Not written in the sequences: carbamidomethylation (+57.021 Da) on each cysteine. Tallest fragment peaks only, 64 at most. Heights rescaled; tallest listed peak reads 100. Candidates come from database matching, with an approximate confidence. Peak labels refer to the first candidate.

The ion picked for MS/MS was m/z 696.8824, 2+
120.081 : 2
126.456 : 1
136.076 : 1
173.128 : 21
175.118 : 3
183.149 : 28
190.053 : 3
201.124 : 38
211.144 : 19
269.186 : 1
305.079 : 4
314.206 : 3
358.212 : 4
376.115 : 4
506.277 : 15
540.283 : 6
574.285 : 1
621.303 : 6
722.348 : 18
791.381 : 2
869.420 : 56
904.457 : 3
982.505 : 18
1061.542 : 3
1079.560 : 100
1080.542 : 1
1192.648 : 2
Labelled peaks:
  120.081 Imm-F
  173.128 a2
  175.118 y1
  183.149 internal IP-CO
  201.124 b2
  211.144 internal IP
  314.206 b3
  358.212 internal PLF
  506.277 y4
  540.283 y9 2+
  574.285 internal PLFTD
  621.303 y5
  722.348 y6
  869.420 y7
  982.505 y8
  1061.542 y9-H2O
  1079.560 y9
  1192.648 y10
Leading candidate: SLIPLFTDSIMR 99%
Theoretical neutral mass: 1391.7483 Da
Share of listed intensity explained: 94%
Bond coverage: 8 of 11
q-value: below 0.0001
Protein match: Presequence protease, mitochondrial (SMACR_03968, A0A8S9A362)
Taxon: Sordaria macrospora
Neutral mass: 1391.750 Da
Order taken from the database: S1-L2, S9-M11

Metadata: Sample source (organism): Sordaria macrospora. Recorded for this sample: strain: R19027 (wild type); genotype: wild type; genome: PRJNA391581; material: mycelium; time: 7 days; medium: BMM liquid medium; method: trypsin digestion, pH 8. Digestion of the proteins employed trypsin.